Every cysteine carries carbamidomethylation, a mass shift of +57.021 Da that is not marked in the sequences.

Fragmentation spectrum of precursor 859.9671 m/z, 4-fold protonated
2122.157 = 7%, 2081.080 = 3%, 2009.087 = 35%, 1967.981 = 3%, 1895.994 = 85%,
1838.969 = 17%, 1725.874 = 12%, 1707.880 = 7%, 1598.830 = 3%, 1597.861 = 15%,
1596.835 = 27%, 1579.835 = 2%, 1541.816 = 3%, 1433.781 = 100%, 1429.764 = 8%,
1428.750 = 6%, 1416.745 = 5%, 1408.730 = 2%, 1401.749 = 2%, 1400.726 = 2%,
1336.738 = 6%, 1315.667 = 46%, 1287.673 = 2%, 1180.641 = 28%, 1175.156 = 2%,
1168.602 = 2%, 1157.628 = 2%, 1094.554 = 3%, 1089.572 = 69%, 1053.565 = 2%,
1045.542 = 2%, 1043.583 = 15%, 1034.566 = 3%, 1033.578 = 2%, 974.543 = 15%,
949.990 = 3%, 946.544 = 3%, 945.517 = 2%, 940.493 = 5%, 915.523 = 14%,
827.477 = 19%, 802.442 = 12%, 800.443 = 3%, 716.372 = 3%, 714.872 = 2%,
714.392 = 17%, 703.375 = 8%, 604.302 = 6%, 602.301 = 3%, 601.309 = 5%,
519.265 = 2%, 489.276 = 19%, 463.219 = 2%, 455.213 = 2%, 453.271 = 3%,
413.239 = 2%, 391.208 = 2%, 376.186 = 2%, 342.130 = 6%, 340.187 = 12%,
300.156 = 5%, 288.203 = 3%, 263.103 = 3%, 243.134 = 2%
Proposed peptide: FRAPEILFDPEIIGLEYPGVHQIVVDSINR
Est. probability: 90%
Monoisotopic mass: 3435.8191 Da | Mass error: +5.9 ppm | Bonds covered: 20 of 29 | Species: Sordaria macrospora | Precursor neutral mass: 3435.839 Da | Residues the ladder does not order: F1-E5, P10-E11, G19-V20, S27-R30
Marked peaks: {"y4": 489.276, "y5 +D": 604.302, "y6 +V": 703.375, "y7 +V": 802.442, "y8 +I": 915.523, "y9 +Q": 1043.583, "y10 +H": 1180.641, "y12 +GV": 1336.738, "y13 +P": 1433.781, "y14 +Y": 1596.835, "y15 +E": 1725.874, "y16 +L": 1838.969, "y17 +G": 1895.994, "y18 +I": 2009.087, "y19 +I": 2122.157, "b5": 601.309, "b6 +I": 714.392, "b7 +L": 827.477, "b8 +F": 974.543, "b9 +D": 1089.572, "b11 +PE": 1315.667, "b12 +I": 1428.750, "b12^2": 714.872, "b13 +I": 1541.816, "y13-17": 1416.745, "y14-17": 1579.835, "y15-18": 1707.880, "b10-18": 1168.602, "a8": 946.544, "a11": 1287.673, "int EI": 243.134, "int FD": 263.103, "int GLE": 300.156, "int PEI": 340.187, "int DPE": 342.130, "int LFD": 376.186, "int PGVH": 391.208, "int EIIG": 413.239, "int PEIL": 453.271, "int DPEI": 455.213, "int GLEY": 463.219, "int PGVHQ": 519.265, "b12 iso1": 1429.764}

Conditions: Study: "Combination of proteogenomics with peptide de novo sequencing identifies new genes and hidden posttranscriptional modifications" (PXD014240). Organism: Sordaria macrospora. The sample: strain: R19027 (wild type); genotype: wild type; genome: PRJNA391581; material: mycelium; time: 7 days; medium: BMM liquid medium; method: trypsin digestion, pH 8. Proteins were cut into peptides with trypsin.